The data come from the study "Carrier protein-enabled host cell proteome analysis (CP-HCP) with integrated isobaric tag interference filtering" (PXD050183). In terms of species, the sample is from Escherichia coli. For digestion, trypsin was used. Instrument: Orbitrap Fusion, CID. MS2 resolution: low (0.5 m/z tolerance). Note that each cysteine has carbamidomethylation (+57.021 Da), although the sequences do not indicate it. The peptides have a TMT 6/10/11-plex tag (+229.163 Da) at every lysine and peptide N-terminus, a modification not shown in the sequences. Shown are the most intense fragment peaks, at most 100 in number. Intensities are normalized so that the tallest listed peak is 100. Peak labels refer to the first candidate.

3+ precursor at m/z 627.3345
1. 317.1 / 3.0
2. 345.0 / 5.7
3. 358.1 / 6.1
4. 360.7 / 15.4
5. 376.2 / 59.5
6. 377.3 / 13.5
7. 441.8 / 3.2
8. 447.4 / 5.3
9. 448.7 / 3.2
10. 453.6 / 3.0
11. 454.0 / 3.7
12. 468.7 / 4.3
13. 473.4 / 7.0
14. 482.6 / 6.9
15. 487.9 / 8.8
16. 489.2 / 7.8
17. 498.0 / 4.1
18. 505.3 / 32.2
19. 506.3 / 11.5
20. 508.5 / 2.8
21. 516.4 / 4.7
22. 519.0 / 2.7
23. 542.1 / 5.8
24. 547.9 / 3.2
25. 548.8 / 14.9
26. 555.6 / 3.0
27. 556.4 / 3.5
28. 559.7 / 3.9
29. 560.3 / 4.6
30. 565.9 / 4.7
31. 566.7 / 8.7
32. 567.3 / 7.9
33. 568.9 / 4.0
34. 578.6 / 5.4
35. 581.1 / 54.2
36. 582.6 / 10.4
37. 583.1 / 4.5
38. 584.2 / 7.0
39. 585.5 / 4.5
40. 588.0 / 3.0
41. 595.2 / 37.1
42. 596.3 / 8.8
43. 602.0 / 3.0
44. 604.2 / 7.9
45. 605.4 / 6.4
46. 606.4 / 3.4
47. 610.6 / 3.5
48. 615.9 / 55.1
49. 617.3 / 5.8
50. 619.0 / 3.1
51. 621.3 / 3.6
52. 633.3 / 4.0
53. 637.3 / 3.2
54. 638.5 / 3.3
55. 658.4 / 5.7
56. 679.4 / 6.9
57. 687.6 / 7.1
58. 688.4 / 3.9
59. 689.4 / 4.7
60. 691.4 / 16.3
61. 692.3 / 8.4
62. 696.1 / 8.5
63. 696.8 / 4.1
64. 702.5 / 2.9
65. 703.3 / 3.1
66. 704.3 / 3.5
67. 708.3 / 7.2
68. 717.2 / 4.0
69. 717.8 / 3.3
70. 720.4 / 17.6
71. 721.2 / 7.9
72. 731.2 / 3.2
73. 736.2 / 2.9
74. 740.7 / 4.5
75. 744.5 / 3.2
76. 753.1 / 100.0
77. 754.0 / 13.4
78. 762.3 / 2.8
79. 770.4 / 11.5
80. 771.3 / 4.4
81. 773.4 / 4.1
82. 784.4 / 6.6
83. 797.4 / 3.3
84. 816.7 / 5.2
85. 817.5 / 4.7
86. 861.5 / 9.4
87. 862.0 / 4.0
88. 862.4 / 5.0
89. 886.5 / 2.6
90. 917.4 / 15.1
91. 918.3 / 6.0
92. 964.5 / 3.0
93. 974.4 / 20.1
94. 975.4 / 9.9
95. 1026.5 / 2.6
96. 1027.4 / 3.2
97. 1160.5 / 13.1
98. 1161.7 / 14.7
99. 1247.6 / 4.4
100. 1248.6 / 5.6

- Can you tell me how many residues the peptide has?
  11 residues in total.

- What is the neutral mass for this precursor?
  Neutral mass: 1878.982 Da; formula: (m/z − 1.00728) × 3.

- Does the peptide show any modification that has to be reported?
  The answer is no.

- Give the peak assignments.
  y1 376.2
y2 505.3
y3 633.3
y4 720.4
y4++ 360.7
b1 358.1
b3 584.2
b4 770.4
b5 917.4
b6 974.4
b6++ 487.9
b7 1160.5
b7++ 581.1
b8 1247.6
b10++ 753.1
y4-NH3 703.3
y1 isotope 377.3
y2 isotope 506.3
y4 isotope 721.2
b4 isotope 771.3
b5 isotope 918.3
b6 isotope 975.4

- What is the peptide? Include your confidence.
  - QPEWFGWSQEK - near certain

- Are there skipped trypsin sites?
  No.

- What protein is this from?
  Periplasmic oligopeptide-binding protein OppA (oppA, P23843), residues 355 to 365.

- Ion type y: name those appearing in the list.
  y1, y2, y3 and y4.